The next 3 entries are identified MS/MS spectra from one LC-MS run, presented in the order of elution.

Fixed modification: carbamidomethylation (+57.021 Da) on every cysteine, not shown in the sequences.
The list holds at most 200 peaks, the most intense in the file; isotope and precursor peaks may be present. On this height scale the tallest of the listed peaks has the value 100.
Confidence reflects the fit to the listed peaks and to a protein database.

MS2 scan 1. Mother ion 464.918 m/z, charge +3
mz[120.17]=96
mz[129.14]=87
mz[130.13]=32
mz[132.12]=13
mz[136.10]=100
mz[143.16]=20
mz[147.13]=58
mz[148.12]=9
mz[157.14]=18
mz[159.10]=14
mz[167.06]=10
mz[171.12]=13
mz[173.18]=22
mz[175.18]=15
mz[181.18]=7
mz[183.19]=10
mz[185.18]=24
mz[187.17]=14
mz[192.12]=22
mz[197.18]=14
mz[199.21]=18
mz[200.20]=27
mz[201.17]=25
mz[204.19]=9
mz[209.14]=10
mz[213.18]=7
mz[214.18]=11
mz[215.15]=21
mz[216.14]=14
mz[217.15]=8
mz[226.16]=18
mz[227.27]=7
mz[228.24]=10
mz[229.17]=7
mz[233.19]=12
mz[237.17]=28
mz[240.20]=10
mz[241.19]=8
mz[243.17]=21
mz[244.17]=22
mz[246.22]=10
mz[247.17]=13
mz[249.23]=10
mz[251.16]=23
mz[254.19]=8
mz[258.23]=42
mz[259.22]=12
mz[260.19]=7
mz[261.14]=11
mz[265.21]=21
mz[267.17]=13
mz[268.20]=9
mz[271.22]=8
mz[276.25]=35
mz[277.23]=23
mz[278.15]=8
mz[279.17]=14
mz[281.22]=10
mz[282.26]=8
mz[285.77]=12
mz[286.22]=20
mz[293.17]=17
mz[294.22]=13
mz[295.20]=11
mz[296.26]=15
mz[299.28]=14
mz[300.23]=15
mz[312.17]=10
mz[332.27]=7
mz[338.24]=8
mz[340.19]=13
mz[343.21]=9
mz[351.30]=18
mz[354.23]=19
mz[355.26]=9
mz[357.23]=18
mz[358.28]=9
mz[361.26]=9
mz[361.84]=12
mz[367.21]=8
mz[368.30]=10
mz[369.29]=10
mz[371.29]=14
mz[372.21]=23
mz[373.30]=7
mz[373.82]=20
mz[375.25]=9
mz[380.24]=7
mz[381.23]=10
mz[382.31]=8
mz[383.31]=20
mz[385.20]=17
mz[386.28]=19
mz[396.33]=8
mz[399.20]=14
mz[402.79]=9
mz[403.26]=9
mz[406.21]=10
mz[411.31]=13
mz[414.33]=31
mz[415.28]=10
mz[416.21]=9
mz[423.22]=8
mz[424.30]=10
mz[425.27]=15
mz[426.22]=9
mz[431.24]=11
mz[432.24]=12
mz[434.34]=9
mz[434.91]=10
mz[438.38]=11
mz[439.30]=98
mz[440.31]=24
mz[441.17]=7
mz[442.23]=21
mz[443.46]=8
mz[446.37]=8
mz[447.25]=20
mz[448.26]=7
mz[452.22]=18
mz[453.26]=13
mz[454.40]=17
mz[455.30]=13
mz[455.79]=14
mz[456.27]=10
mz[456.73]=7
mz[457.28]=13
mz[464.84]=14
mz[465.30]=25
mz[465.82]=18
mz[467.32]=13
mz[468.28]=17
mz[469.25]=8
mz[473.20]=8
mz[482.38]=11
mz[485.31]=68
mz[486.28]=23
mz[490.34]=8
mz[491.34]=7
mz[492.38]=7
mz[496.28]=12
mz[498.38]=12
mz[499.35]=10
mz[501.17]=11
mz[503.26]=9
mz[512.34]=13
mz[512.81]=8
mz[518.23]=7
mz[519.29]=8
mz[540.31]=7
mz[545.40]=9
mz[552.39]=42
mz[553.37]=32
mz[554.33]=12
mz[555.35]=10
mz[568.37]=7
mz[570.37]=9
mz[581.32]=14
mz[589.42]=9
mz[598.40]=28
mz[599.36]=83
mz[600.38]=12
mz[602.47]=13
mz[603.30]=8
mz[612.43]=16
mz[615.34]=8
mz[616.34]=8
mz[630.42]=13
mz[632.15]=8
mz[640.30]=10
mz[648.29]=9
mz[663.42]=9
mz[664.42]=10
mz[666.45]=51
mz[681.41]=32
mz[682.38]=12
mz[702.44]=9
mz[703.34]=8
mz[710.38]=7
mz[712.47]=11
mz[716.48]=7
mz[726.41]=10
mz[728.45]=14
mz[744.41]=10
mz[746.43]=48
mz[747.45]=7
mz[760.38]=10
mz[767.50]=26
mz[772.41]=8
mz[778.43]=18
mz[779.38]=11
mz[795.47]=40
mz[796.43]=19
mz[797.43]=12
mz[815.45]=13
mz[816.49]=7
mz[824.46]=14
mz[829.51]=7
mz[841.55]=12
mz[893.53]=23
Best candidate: AKVDALNELYEK (99%)
Molecular formula: C62H101N15O21; Explained intensity: 24%; Taxon: Nitrosopumilus maritimus; Observed mass: 1391.732 Da
Marked peaks:
* 129.14 = y_1-18
* 136.10 = imm Y
* 147.13 = y_1
* 200.20 = b_2
* 271.22 = a_3
* 276.25 = y_2
* 299.28 = b_3
* 414.33 = b_4
* 415.28 = b_4 M+1
* 439.30 = y_3
* 440.31 = y_3 M+1
* 485.31 = b_5
* 486.28 = b_5 M+1
* 490.34 = y_8^2
* 552.39 = y_4
* 598.40 = b_6
* 681.41 = y_5
* 682.38 = y_5 M+1
* 712.47 = b_7
* 795.47 = y_6
* 796.43 = y_6 M+1
* 841.55 = b_8

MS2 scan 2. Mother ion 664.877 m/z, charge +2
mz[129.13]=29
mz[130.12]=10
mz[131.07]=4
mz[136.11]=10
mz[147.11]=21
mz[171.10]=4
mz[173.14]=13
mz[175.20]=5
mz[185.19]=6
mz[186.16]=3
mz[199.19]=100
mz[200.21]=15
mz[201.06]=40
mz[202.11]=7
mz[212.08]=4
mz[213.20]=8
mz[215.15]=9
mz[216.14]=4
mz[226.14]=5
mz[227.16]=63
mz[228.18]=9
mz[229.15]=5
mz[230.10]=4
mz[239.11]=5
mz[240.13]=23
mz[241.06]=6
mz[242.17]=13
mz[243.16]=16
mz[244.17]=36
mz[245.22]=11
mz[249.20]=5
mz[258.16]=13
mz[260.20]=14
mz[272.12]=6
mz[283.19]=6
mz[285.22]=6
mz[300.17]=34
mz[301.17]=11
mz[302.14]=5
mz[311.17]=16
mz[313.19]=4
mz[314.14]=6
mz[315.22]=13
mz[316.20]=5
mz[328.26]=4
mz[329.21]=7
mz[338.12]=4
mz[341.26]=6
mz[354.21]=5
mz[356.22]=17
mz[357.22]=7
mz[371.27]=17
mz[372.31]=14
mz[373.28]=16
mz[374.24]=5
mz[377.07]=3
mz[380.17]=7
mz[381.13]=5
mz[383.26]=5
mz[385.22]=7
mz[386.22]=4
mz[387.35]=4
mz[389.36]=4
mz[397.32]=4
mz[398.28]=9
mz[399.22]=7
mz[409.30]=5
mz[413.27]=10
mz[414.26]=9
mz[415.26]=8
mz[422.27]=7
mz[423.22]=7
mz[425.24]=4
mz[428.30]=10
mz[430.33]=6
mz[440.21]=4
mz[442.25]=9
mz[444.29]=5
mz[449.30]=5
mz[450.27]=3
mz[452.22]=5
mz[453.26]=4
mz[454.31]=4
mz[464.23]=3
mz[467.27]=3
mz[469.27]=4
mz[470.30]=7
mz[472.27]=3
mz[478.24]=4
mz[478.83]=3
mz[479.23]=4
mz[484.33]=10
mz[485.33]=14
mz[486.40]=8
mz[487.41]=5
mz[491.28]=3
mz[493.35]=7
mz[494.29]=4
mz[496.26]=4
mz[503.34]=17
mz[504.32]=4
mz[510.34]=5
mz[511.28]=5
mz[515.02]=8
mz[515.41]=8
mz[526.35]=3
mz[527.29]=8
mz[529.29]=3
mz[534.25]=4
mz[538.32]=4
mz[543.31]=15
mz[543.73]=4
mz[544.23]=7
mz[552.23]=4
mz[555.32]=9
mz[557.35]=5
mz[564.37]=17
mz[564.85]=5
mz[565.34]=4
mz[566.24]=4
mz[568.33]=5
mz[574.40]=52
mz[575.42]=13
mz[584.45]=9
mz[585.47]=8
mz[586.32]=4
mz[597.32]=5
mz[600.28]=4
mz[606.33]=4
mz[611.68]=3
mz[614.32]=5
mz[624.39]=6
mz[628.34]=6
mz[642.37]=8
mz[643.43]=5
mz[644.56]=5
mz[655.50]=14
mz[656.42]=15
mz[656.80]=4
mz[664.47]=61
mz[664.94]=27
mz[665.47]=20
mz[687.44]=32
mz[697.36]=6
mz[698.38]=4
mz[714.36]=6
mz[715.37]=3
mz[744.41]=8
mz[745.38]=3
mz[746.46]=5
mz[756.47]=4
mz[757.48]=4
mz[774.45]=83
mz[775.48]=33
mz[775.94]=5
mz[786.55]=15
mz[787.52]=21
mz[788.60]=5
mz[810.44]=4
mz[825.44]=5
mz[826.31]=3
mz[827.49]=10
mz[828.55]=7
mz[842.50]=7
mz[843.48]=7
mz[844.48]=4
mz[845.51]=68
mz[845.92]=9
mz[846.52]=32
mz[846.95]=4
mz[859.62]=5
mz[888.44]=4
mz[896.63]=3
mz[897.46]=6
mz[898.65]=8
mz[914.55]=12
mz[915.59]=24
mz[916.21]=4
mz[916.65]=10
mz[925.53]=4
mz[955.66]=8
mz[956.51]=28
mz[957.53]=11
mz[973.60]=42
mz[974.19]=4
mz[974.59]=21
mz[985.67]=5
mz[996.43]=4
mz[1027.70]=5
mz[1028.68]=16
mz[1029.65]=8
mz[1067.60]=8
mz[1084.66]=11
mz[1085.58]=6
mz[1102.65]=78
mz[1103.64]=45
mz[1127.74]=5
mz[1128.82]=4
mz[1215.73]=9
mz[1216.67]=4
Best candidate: LLEQASIANEIK (99%)
Molecular formula: C58H101N15O20; Explained intensity: 41%; Taxon: Nitrosopumilus maritimus; Observed mass: 1327.739 Da
Marked peaks:
* 129.13 = y_1-18
* 147.11 = y_1
* 199.19 = a_2
* 227.16 = b_2
* 242.17 = y_2-18
* 243.16 = y_2-17
* 260.20 = y_2
* 328.26 = a_3
* 356.22 = b_3
* 371.27 = y_3-18
* 389.36 = y_3
* 467.27 = b_4-17
* 484.33 = b_4
* 485.33 = y_4-18
* 503.34 = y_4
* 504.32 = y_4 M+1
* 527.29 = a_5
* 538.32 = b_5-17
* 555.32 = b_5
* 557.35 = y_5-17
* 574.40 = y_5
* 575.42 = y_5 M+1
* 624.39 = b_6-18
* 642.37 = b_6
* 687.44 = y_6
* 756.47 = y_7-18
* 774.45 = y_7
* 775.48 = y_7 M+1
* 827.49 = y_8-18
* 845.51 = y_8
* 956.51 = y_9-17
* 957.53 = y_9-17 M+1
* 973.60 = y_9
* 1102.65 = y_10
* 1103.64 = y_10 M+1
* 1215.73 = y_11
* 1216.67 = y_11 M+1

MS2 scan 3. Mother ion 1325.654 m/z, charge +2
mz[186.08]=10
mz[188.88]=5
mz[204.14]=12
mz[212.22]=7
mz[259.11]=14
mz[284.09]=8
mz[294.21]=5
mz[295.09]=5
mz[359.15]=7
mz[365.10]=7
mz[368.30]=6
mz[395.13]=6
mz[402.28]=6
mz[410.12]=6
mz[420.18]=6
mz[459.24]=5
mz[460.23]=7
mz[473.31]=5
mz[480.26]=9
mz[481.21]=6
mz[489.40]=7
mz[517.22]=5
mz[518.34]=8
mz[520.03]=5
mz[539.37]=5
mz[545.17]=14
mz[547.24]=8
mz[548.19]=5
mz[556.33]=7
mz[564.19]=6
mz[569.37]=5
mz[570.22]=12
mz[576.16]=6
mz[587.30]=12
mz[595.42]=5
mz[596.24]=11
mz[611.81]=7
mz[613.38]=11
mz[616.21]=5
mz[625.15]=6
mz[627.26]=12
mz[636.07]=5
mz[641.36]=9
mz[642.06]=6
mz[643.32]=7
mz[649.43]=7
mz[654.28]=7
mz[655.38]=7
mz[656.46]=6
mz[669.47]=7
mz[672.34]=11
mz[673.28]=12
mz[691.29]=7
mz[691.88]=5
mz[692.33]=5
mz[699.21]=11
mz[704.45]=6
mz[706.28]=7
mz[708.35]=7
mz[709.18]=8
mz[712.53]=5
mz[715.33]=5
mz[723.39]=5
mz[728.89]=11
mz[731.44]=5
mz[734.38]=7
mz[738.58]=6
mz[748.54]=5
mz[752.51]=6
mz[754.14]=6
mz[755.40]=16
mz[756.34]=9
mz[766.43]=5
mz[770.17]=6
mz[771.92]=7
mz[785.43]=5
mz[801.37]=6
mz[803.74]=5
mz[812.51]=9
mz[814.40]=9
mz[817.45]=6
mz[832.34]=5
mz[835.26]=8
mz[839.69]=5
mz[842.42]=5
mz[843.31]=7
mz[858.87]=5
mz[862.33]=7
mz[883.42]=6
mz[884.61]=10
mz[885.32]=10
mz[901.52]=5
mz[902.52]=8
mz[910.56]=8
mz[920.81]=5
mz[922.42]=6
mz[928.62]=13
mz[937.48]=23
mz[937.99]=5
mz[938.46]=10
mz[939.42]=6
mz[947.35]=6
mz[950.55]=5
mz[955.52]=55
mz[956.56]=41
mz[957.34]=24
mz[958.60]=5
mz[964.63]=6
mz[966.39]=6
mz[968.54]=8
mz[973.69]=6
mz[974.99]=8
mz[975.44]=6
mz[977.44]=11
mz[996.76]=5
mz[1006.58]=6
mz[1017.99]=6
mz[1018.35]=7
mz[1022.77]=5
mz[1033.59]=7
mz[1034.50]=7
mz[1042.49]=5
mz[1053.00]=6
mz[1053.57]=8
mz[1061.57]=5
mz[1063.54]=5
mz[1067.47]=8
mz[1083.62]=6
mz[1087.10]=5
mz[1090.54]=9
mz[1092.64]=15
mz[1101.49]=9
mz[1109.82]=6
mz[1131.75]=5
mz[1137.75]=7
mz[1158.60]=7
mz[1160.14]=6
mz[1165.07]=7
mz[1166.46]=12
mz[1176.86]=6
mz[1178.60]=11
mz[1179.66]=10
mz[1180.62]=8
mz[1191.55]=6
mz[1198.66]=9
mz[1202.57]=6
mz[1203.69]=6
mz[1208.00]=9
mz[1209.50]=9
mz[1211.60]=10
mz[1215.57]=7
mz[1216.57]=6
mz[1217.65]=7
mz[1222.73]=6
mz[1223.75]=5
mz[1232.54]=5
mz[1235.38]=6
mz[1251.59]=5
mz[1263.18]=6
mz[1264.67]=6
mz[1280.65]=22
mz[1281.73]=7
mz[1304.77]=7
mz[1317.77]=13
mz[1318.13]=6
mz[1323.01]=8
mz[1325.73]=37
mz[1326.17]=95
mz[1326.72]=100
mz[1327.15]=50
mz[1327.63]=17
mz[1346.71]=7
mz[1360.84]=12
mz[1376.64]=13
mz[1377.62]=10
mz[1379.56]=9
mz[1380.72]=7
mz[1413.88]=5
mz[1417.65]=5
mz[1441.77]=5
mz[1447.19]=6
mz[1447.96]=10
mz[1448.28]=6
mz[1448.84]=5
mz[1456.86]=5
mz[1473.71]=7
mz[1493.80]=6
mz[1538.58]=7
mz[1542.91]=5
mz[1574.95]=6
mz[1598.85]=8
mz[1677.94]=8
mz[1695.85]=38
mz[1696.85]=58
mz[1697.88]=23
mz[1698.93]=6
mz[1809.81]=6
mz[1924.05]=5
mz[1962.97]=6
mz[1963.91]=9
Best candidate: TKGDANPASIPGTDFPITEEEYIGK (90%)
Molecular formula: C117H180N28O42; Explained intensity: 17%; Taxon: Nitrosopumilus maritimus; Observed mass: 2649.293 Da
Marked peaks:
* 204.14 = y_2
* 212.22 = b_2-18
* 259.11 = a_3
* 402.28 = b_4
* 473.31 = b_5
* 480.26 = y_4
* 569.37 = b_6-18
* 570.22 = b_6-17
* 587.30 = b_6
* 755.40 = b_8
* 756.34 = b_8 M+1
* 814.40 = a_9
* 842.42 = b_9
* 937.48 = b_10-18
* 955.52 = b_10
* 956.56 = b_10 M+1
* 968.54 = y_8
* 1034.50 = b_11-18
* 1063.54 = y_9-18
* 1178.60 = y_10
* 1598.85 = y_14
* 1695.85 = y_15

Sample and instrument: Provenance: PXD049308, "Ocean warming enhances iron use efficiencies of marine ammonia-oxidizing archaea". Sample organism: Nitrosopumilus maritimus SCM1. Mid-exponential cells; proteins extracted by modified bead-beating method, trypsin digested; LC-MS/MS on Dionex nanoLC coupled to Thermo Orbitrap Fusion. Sample details: strain: SCM1; material: whole cells; medium: trace metal clean medium with 1 mM ammonia. Peptides were generated by digestion with trypsin. Run on Orbitrap Fusion. Fragment tolerance: 0.5 m/z.